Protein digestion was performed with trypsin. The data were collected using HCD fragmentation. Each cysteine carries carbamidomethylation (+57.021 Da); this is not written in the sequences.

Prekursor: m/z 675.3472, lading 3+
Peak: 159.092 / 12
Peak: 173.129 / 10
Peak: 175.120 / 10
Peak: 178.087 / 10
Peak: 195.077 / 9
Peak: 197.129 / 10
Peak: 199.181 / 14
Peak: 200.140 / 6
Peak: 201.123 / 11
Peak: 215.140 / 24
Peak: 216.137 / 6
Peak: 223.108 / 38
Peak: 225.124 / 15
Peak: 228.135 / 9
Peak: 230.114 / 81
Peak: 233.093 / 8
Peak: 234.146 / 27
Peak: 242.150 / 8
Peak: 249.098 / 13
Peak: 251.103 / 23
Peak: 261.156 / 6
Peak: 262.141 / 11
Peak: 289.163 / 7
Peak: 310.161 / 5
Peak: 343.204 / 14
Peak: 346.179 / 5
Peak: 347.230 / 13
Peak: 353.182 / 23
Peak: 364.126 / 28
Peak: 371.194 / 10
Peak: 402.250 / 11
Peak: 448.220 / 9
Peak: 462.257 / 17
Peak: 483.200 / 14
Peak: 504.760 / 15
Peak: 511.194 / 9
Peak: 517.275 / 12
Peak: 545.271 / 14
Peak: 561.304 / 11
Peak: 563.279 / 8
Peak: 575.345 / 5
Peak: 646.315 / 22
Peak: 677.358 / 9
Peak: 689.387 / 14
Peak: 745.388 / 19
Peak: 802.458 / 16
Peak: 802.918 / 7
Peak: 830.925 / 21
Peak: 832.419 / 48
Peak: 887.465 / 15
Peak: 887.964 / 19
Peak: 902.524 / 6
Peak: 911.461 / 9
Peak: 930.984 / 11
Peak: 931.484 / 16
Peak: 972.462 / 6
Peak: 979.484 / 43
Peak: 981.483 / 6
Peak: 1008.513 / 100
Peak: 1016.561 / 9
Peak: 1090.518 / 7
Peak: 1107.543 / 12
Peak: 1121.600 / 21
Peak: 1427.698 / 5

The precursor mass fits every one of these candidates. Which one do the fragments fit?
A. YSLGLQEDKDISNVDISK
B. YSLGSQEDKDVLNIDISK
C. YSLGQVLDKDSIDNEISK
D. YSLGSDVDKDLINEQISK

Answer: B

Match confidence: confident, 99%
What each peak is:
234.146  y2
347.230  y3
462.257  y4
575.345  y5
689.387  y6
802.458  y7
1016.561  y9
830.925  y15(2+)
887.465  y16(2+)
930.984  y17(2+)
251.103  b2
216.137  y2-18
233.093  b2-18
346.179  b3-18
223.108  a2
887.964  y16(2+) isotope
931.484  y17(2+) isotope
Probable second peptide in the scan: TQLPSFTSLSNR, charge 2, m/z 675.86; its peaks: y1 175.120, b2 230.114, y2 289.163, y6 677.358, y8 911.461, y9 1008.513, y10 1121.600